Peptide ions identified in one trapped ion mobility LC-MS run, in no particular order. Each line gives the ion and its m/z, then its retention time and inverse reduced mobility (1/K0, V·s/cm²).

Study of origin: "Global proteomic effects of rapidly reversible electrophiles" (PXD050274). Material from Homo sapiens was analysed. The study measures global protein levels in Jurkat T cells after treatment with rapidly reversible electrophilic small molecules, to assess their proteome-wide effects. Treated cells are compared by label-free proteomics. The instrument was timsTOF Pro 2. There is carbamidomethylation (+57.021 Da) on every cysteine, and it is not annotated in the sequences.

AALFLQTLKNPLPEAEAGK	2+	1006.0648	38.5	1.226
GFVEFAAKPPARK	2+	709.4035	24.4	1.003
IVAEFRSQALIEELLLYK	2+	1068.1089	47.8	1.252
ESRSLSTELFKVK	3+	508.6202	27.8	0.810
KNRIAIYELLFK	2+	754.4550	37.5	1.005
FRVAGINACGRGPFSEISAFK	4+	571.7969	36.3	0.857
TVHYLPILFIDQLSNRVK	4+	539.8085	44.7	0.820
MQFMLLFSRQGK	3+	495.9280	39.9	0.764
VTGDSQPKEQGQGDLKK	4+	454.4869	12.7	0.725
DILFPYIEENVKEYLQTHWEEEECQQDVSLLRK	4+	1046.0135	50.2	1.153
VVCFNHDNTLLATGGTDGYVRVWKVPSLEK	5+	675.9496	37.5	0.950
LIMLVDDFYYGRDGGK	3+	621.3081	40.4	0.848
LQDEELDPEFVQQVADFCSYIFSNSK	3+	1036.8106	55.6	1.038
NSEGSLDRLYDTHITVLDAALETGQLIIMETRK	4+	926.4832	52.9	1.081
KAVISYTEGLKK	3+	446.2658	21.0	0.767
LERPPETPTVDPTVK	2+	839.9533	24.8	1.076
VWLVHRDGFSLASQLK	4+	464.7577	33.7	0.795
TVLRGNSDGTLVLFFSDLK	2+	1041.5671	44.8	1.218
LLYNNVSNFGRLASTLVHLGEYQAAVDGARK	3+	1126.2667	46.3	1.251
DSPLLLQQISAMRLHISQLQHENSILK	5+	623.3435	44.5	0.853
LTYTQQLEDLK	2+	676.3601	31.8	0.974
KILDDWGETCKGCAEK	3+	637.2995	23.5	0.882
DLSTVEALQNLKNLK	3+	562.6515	38.3	0.882
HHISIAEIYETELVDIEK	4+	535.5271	40.4	0.832
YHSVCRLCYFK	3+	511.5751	23.7	0.793
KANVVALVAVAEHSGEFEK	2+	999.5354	34.5	1.253
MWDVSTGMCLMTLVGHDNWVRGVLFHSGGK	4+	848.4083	49.2	1.033
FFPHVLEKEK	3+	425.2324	25.0	0.725
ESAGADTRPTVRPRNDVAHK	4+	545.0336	13.7	0.778
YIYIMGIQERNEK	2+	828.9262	31.1	1.095
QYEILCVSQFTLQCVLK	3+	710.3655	49.4	0.941
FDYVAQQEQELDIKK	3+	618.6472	29.5	0.863
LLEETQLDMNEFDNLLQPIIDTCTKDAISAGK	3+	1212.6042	52.1	1.141
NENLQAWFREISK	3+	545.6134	38.7	0.786
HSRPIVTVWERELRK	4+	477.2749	24.9	0.778
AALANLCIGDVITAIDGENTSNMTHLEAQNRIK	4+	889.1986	44.5	1.077
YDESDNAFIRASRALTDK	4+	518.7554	32.7	0.761
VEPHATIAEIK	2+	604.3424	22.5	0.918
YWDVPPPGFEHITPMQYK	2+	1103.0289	39.3	1.201
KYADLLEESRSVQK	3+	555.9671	24.9	0.857
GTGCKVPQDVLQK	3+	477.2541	21.6	0.744
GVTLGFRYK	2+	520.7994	27.3	0.879
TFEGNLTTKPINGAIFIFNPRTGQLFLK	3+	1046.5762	44.3	1.214
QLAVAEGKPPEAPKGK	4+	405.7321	19.0	0.782
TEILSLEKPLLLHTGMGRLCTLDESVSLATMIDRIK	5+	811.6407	46.1	1.029
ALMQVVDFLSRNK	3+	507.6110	40.3	0.774
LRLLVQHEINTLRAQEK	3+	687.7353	28.1	0.928
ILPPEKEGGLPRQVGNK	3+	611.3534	21.9	0.887
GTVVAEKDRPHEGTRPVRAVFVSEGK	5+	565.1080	19.8	0.859
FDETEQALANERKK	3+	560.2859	19.3	0.805
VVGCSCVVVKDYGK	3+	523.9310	22.8	0.822
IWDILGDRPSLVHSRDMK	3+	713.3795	32.8	0.966
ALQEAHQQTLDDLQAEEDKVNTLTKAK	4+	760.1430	31.0	0.965
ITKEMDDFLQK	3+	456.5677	27.9	0.749
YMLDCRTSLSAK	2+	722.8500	24.7	1.015
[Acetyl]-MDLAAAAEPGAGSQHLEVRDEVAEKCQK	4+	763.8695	30.9	0.976
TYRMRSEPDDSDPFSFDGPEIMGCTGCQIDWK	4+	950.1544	40.0	0.882
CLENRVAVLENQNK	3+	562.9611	24.6	0.848
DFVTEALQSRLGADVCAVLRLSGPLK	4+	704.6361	53.1	0.928
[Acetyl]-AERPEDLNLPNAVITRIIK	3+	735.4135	42.7	0.952
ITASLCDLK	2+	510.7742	28.1	0.828
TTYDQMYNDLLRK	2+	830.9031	33.5	1.059
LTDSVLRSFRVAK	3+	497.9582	28.8	0.790
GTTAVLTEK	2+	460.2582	19.1	0.782
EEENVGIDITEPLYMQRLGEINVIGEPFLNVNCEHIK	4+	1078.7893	48.0	1.200
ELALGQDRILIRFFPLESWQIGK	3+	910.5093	48.4	1.035
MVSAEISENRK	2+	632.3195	18.0	0.929